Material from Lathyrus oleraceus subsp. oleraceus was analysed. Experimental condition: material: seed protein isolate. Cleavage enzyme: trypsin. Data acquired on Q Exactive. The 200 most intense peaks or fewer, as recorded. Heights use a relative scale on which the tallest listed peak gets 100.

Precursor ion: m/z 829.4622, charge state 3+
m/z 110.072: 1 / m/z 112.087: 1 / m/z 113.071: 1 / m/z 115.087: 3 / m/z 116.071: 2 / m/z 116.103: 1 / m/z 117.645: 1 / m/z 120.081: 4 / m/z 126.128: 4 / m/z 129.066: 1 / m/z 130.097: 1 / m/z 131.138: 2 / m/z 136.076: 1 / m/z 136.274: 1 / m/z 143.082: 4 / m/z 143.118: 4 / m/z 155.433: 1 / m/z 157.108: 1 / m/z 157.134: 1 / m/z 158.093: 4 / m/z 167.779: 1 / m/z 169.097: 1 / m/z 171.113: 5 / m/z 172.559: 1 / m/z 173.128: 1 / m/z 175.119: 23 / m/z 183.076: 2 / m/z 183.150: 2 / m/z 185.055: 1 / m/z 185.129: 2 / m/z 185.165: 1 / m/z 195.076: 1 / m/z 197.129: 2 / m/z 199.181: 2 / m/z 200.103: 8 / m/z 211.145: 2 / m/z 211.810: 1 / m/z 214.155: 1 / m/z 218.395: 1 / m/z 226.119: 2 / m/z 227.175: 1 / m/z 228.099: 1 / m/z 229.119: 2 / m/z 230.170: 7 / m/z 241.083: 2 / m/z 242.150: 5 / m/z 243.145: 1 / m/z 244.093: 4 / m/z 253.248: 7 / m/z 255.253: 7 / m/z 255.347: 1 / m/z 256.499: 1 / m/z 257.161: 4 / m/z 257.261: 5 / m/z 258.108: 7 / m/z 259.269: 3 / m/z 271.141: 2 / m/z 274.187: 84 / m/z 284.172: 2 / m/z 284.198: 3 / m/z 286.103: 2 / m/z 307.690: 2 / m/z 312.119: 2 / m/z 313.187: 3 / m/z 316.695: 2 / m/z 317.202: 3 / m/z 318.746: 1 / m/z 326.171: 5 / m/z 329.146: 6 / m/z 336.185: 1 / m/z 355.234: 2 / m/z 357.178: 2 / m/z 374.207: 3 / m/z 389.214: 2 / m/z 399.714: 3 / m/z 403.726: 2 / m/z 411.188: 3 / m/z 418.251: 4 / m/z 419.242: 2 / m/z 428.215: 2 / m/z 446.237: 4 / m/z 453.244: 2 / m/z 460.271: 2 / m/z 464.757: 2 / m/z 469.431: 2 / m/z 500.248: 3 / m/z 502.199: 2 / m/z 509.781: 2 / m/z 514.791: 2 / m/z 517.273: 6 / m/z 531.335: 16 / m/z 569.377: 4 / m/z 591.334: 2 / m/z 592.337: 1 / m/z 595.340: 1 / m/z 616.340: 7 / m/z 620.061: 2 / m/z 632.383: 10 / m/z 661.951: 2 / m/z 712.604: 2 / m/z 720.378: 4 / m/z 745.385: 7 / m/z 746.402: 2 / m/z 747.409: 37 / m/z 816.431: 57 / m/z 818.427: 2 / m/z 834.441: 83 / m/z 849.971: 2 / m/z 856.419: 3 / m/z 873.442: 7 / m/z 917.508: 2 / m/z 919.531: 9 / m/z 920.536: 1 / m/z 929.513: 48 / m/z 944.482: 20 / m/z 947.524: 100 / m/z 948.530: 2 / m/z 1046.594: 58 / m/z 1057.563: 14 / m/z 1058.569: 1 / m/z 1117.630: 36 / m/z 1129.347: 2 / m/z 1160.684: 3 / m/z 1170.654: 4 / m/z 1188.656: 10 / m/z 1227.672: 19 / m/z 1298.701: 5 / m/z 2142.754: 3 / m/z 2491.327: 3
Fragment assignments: 175.119 is y1 +R, 274.187 is y2 +V, 389.214 is y3 +D, 446.237 is y4 +G, 517.273 is y5 +A, 616.340 is y6 +V, 745.385 is y7 +E, 873.442 is y8 +Q, 944.482 is y9 +A, 1057.563 is y10 +I, 1170.654 is y11 +I, 1227.672 is y12 +G, 1298.701 is y13 +A, 317.202 is b1 +[+229.1629]-S, 418.251 is b2 +T, 531.335 is b3 +L, 632.383 is b4 +T, 747.409 is b5 +D, 834.441 is b6 +S, 947.524 is b7 +L, 1046.594 is b8 +V, 1117.630 is b9 +A, 157.108 is y1-H2O, 158.093 is y1-NH3, 257.161 is y2-NH3, 500.248 is y5-NH3, 856.419 is y8-NH3, 428.215 is y8-H2O++, 816.431 is b6-H2O, 929.513 is b7-H2O, 919.531 is a7, 115.087 is int(AA-CO), 129.066 is int(AG), 143.082 is int(AA), 143.118 is int(VA-CO), 157.134 is int(IA-CO), 171.113 is int(VA), 185.129 is int(IA), 199.181 is int(II-CO), 200.103 is int(AQ), 227.175 is int(II), 229.119 is int(EV), 242.150 is int(VAA), 244.093 is int(AGD), 258.108 is int(QE), 271.141 is int(AAAG), 284.198 is int(LVA), 313.187 is int(IAQ), 329.146 is int(AQE), 355.234 is int(LVAA), 357.178 is int(QEV), 112.087 is imm. R-NH3, 230.170 is cleaved tag, 126.128 is tag reporter, 131.138 is tag reporter, 920.536 is a7 13C, 948.530 is b7 13C, 1058.569 is y10 13C
Assignment: [+229.1629]-STLTDSLVAAAGIIAQEVAGDVR
Estimated confidence: 99%
Modified residues: a TMT 6/10/11-plex tag on the N-terminus
Explained intensity: 83%
Measured neutral mass: 2485.365 Da
Order not fixed by the main ion series: none